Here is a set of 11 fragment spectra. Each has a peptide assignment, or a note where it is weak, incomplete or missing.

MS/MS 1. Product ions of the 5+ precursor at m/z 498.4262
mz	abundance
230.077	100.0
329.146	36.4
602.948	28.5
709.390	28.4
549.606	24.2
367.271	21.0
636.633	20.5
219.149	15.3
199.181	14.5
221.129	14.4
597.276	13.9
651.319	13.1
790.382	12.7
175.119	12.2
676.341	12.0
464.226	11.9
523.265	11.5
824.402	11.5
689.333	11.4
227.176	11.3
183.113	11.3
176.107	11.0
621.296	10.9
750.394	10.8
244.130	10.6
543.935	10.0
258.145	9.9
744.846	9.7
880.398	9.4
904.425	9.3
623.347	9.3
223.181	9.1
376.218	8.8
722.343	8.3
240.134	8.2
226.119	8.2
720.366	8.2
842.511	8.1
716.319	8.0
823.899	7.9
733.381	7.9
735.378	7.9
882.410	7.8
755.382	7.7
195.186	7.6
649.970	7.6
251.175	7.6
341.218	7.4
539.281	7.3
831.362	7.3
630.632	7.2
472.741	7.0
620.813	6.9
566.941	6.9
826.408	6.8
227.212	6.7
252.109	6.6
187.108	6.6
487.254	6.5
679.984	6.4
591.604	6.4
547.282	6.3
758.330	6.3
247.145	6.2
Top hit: EGNVFSC(cam)SVMHEALHNHYTQK
Est. probability: 0.90
What each peak is: 226.12: y_5+++, 258.15: y_2-NH3, 376.22: y_3, 464.23: y_7++, 539.28: y_4, 547.28: y_9-H2O++, 620.81: y_10++, 676.34: y_5, 689.33: y_11++, 790.38: y_6

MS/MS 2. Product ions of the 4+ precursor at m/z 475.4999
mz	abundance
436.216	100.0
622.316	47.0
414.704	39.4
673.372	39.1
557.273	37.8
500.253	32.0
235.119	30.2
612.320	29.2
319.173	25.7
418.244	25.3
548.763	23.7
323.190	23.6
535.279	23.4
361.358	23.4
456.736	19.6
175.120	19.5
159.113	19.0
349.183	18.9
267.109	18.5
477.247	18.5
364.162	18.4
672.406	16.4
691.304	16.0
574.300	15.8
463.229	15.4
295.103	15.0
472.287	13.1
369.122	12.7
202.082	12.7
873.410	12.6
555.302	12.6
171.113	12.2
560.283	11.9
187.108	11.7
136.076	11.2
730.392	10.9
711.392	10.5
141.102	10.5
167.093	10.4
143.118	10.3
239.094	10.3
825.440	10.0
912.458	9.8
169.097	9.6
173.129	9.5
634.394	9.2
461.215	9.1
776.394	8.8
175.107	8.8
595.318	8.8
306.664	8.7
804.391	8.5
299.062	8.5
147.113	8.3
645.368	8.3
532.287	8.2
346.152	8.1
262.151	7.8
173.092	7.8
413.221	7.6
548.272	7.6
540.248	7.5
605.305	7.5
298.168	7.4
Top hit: IPHEPVINSSNVH(cam)VGSR
Est. probability: 0.90
What each peak is: 175.12: y_1, 262.15: y_2, 306.66: y_5++, 319.17: y_3, 346.15: internal-PHE-H2O, 364.16: internal-PHE, 413.22: y_7++, 418.24: y_4, 456.74: y_8++, 461.22: internal-PHEP, 463.23: internal-HEPV, 477.25: b_4, 500.25: y_9++, 548.27: y_10-H2O++, 548.76: y_10-NH3++, 557.27: y_10++, 560.28: internal-PHEPV, 574.30: b_5, 605.31: y_11-NH3++, 612.32: y_5, 645.37: a_6, 673.37: b_6, 711.39: y_6, 776.39: y_14++, 825.44: y_7, 912.46: y_8

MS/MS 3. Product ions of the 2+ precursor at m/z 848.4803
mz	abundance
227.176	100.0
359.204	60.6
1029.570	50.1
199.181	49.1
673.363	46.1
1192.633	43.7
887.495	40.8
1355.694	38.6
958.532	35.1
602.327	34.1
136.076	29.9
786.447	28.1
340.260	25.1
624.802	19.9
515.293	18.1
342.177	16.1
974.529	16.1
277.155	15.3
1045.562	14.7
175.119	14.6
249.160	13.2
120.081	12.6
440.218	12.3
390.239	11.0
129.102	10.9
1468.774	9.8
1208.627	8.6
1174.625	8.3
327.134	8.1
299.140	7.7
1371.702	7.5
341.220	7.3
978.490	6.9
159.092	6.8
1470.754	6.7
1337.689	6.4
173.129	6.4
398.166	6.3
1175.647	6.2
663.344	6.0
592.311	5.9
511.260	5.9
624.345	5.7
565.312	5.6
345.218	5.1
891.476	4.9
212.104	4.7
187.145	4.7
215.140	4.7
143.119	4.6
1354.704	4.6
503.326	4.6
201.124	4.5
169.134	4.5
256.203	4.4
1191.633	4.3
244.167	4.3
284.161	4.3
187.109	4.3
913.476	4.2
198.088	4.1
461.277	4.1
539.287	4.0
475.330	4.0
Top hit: LLIYRASTLASGVSSR at M+2
Est. probability: 0.60
Close rivals: something else, probability 0.40
What each peak is: 136.08: Y immonium, 175.12: y_1, 199.18: a_2, 227.18: b_2, 340.26: b_3, 390.24: internal-LIY, 475.33: a_4, 503.33: b_4, 592.31: y_6, 663.34: y_7, 1174.63: y_12-NH3, 1191.63: y_12, 1192.63: y_12 isotope, 1337.69: y_13-NH3, 1354.70: y_13

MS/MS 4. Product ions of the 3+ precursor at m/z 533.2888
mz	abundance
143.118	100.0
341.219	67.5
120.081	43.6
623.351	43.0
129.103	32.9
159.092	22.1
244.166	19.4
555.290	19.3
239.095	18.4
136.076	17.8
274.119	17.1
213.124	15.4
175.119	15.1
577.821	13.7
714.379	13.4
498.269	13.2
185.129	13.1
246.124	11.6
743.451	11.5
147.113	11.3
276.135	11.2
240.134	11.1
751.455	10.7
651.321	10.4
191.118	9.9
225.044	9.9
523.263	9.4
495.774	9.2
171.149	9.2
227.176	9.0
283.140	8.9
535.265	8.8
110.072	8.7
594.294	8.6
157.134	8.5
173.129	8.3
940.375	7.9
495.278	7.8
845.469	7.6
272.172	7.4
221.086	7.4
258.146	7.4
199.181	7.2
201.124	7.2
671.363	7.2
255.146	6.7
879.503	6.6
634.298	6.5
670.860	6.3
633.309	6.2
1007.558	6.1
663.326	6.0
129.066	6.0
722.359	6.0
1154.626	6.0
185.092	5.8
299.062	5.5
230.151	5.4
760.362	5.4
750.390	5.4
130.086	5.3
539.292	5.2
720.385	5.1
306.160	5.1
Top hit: (cam)-LSWFQQKPGQPPK
Est. probability: 0.85
Close rivals: something else, probability 0.15
What each peak is: 120.08: F immonium, 129.10: y_1-H2O, 130.09: y_1-NH3, 143.12: a_1, 147.11: y_1, 159.09: W immonium, 230.15: a_2, 240.13: b_2-H2O, 244.17: y_2, 246.12: internal-SW-CO, 258.15: b_2, 274.12: internal-SW, 276.14: internal-FQ, 283.14: internal-PGQ, 341.22: y_3, 495.77: y_9-NH3++, 577.82: y_10++, 623.35: y_6, 670.86: y_11++, 671.36: y_11++ isotope, 714.38: y_12++, 751.46: y_7, 879.50: y_8, 1007.56: y_9, 1154.63: y_10

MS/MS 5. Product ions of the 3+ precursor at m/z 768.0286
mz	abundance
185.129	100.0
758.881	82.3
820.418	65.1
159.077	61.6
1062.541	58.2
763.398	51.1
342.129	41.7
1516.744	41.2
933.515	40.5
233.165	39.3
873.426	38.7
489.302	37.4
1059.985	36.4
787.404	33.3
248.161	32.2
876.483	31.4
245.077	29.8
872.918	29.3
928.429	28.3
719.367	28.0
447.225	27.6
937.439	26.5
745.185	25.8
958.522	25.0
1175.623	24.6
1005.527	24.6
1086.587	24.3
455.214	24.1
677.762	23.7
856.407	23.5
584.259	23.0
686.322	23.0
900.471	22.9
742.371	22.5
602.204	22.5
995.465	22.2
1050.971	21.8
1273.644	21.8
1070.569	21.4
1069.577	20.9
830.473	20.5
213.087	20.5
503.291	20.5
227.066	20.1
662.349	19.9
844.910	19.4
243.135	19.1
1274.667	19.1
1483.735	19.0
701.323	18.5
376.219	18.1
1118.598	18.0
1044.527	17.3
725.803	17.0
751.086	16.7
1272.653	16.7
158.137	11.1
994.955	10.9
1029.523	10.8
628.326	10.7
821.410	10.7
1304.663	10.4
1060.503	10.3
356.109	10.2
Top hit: AIEDEGGNPDEIEITSEGNK(cam)K
Est. probability: 0.60
Close rivals: AIEDEGGNPDEIEITSEGNKK(cam), probability 0.05; something else, probability 0.35
What each peak is (best match): 185.13: b_2, 342.13: internal-PDE, 455.21: internal-PDEI, 503.29: y_4, 584.26: internal-PDEIE, 719.37: y_6, 758.88: y_13++, 820.42: y_7, 872.92: y_16++, 873.43: y_16++ isotope, 928.43: y_17-H2O++, 937.44: y_17++, 994.96: y_18++, 995.47: y_18++ isotope, 1044.53: y_9-H2O, 1050.97: y_19-NH3++, 1062.54: y_9, 1175.62: y_10, 1304.66: y_11, 1516.74: y_13

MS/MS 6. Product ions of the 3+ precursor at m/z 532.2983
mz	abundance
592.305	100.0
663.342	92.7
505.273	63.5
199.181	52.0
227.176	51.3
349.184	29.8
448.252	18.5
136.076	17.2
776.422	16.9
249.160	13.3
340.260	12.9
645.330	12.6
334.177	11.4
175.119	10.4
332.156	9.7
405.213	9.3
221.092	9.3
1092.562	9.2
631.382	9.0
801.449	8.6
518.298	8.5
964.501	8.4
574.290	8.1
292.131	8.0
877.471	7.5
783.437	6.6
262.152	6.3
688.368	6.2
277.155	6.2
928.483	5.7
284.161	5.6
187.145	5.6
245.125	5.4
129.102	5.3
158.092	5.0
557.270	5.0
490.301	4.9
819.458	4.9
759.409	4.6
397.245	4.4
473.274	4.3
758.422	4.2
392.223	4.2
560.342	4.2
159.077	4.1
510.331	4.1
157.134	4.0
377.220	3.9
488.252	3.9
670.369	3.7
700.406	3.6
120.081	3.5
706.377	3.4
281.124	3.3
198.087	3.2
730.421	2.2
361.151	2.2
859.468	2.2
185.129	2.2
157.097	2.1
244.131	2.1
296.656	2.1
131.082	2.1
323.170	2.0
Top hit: LIYR(me)ASTLASGVSSR
Est. probability: 0.85
Close rivals: something else, probability 0.15
What each peak is: 129.10: internal-GV-CO, 131.08: internal-AS-CO, 136.08: Y immonium, 157.10: internal-GV, 157.13: internal-LA-CO, 158.09: y_1-NH3, 159.08: internal-AS, 175.12: y_1, 185.13: internal-LA, 199.18: a_2, 227.18: b_2, 244.13: internal-SGV, 245.13: y_2-NH3, 249.16: internal-IY-CO, 262.15: y_2, 277.16: internal-IY, 296.66: y_6++, 323.17: y_7-H2O++, 332.16: y_3-NH3, 349.18: y_3, 448.25: y_4, 488.25: y_5-NH3, 505.27: y_5, 574.29: y_6-H2O, 592.31: y_6, 645.33: y_7-H2O, 663.34: y_7, 700.41: b_6-H2O, 758.42: y_8-H2O, 759.41: y_8-NH3, 776.42: y_8, 859.47: y_9-H2O, 877.47: y_9, 964.50: y_10

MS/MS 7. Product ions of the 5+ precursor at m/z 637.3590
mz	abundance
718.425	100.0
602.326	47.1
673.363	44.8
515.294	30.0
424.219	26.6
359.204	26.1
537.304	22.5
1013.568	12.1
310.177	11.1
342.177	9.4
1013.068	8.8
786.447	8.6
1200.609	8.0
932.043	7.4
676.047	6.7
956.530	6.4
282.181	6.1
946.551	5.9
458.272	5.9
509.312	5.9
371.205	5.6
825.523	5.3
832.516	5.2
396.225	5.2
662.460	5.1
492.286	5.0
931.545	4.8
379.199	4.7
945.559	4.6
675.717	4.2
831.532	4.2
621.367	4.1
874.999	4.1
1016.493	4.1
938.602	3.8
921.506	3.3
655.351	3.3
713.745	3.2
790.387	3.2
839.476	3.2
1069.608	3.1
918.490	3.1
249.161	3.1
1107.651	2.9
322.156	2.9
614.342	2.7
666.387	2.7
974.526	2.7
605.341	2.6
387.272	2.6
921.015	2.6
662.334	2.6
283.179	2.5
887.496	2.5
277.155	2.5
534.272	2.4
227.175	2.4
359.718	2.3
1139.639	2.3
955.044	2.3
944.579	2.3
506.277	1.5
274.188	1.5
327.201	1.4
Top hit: LAWFQQKPGQ(deam)PPKLLIYKASTLASGVPSR
Est. probability: 0.30
Close rivals: LAWFQQ(deam)KPGQPPKLLIYKASTLASGVPSR, probability 0.25; LAWFQ(deam)QKPGQPPKLLIYKASTLASGVPSR, probability 0.25; LAWFQQKPGQPPKLLIYKASTLASGVPSR at M+1, probability 0.10
What each peak is (best match): 342.18: y_3-NH3, 359.20: y_3, 371.21: b_3, 458.27: y_4, 515.29: y_5, 602.33: y_6, 655.35: y_7-H2O, 662.46: internal-PPKLLI, 673.36: y_7, 786.45: y_8, 887.50: y_9, 974.53: y_10, 1069.61: b_18++, 1139.64: b_20-H2O++

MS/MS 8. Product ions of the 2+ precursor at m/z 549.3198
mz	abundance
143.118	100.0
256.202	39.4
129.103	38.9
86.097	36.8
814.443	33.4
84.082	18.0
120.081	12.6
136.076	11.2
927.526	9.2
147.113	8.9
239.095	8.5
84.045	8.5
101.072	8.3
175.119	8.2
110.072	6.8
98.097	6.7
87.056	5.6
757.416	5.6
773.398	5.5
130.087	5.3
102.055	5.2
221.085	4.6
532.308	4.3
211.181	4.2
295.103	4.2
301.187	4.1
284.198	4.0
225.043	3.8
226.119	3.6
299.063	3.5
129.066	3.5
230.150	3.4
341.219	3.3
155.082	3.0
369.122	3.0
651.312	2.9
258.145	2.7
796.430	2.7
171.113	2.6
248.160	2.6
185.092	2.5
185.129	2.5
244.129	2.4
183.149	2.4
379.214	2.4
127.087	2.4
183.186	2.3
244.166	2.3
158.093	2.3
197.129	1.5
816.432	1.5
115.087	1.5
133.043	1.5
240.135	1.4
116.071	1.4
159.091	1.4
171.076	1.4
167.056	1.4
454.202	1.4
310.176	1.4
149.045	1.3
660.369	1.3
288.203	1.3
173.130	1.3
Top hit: (cam)-ILGPQGNTIK
Est. probability: 0.85
Close rivals: something else, probability 0.15
What each peak is: 84.05: Q-NH3 immonium, 84.08: K-NH3 immonium, 86.10: L/I immonium, 87.06: N immonium, 101.07: Q immonium, 127.09: internal-GP-CO, 129.10: y_1-H2O, 130.09: y_1-NH3, 143.12: a_1, 147.11: y_1, 155.08: internal-GP, 171.11: b_1, 226.12: internal-PQ, 256.20: a_2, 258.15: y_5-NH3++, 284.20: b_2, 341.22: b_3, 379.21: y_7++, 532.31: y_5, 660.37: y_6, 757.42: y_7, 796.43: y_8-H2O, 814.44: y_8, 927.53: y_9

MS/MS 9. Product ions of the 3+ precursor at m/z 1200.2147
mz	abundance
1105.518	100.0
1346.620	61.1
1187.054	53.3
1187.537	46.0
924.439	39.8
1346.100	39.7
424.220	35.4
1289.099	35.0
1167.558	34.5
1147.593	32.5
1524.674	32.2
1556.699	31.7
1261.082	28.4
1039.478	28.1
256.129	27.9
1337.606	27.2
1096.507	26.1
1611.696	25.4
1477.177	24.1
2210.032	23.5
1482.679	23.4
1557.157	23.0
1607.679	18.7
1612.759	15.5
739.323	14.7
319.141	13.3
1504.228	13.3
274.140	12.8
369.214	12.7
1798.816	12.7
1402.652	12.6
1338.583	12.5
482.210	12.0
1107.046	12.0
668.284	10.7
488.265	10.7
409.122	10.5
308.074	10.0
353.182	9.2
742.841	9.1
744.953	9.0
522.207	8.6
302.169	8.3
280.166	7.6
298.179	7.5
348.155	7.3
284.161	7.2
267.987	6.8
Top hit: SVSLTC(cam)M(ox)INGFYPSDISVEWEKN(deam)GKAEDNYK
Est. probability: 0.90
What each peak is: 256.13: b_3-H2O, 274.14: b_3, 284.16: internal-SLT-H2O, 302.17: internal-SLT, 308.07: internal-C(cam)M(ox), 319.14: internal-NGF, 348.16: internal-YPS, 369.21: b_4-H2O, 409.12: internal-TC(cam)M(ox), 424.22: y_3, 488.27: b_5, 522.21: internal-LTC(cam)M(ox), 668.28: y_5, 739.32: y_6, 924.44: y_8, 1039.48: y_9, 1096.51: y_19-H2O++, 1105.52: y_19++, 1167.56: y_10, 1187.05: y_20++, 1289.10: y_22++, 1337.61: y_23-NH3++, 1346.10: y_23++, 1402.65: y_24++, 1482.68: y_12, 1556.70: b_14-NH3, 2210.03: y_19

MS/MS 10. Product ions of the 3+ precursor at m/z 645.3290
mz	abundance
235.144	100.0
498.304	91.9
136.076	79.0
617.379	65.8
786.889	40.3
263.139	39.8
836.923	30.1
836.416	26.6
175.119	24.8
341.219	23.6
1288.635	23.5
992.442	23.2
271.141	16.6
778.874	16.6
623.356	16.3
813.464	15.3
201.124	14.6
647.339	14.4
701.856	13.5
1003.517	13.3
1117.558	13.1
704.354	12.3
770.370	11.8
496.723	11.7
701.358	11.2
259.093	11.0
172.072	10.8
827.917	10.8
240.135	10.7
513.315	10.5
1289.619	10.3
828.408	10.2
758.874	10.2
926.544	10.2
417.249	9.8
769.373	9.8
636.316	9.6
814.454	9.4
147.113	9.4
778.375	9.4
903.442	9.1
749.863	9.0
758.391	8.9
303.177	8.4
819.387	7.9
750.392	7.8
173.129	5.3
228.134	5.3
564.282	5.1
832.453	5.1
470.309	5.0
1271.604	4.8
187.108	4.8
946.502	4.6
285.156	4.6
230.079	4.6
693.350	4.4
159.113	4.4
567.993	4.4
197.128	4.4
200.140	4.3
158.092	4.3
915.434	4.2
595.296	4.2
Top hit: VYVGNLGNNGNK(cam)TELER
Est. probability: 0.40
Close rivals: VYVGNLGNNGNKTE(cam)LER, probability 0.30; something else, probability 0.30
What each peak is (best match): 136.08: Y immonium, 158.09: y_1-NH3, 172.07: internal-GN, 175.12: y_1, 200.14: internal-NL-CO, 228.13: internal-NL, 235.14: a_2, 263.14: b_2, 271.14: internal-VGN, 285.16: internal-GNL, 417.25: y_3, 647.34: y_5, 701.36: y_12++, 701.86: y_12++ isotope, 749.86: y_13-NH3++, 778.38: y_14-NH3++, 778.87: y_14-NH3++ isotope, 786.89: y_14++, 827.92: y_15-NH3++, 832.45: y_6, 836.42: y_15++, 836.92: y_15++ isotope, 946.50: y_7, 1003.52: y_8, 1117.56: y_9, 1271.60: y_11-NH3, 1288.64: y_11

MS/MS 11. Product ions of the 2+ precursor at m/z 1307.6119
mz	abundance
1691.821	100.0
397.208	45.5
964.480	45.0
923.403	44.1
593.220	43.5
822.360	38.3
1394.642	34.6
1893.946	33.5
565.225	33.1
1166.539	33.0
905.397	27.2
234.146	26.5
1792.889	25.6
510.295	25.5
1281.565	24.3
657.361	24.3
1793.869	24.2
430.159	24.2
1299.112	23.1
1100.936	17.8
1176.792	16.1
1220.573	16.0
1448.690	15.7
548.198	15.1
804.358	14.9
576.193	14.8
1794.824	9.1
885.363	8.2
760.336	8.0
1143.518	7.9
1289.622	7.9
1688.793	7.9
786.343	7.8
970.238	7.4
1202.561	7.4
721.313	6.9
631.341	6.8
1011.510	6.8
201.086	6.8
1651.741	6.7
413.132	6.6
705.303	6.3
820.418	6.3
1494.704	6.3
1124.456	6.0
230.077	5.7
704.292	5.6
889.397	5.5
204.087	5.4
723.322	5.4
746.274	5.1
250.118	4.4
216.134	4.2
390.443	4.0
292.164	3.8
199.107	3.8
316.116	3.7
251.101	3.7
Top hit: AEDNYKTTPAVLDSDGSYFLYNK at M+3
Est. probability: 0.65
Close rivals: AEDNYKTTPAVLDSDGSYFLYN(deam)K at M+2, probability 0.05; something else, probability 0.30
What each peak is (best match): 201.09: b_2, 316.12: b_3, 413.13: b_4-NH3, 430.16: b_4, 565.23: a_5, 576.19: b_5-NH3, 593.22: b_5, 704.29: b_6-NH3, 721.31: b_6, 804.36: b_7-H2O, 822.36: b_7, 905.40: b_8-H2O, 923.40: b_8, 1688.79: y_15

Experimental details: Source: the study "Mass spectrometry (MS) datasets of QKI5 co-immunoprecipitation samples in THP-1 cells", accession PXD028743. Material from Homo sapiens was analysed. Sample details: strain: THP-1; material: nuclear lysate; treatment: anti-QKI5 immunoprecipitation. Digested with trypsin. Fragment spectra were generated by HCD and measured on Q Exactive.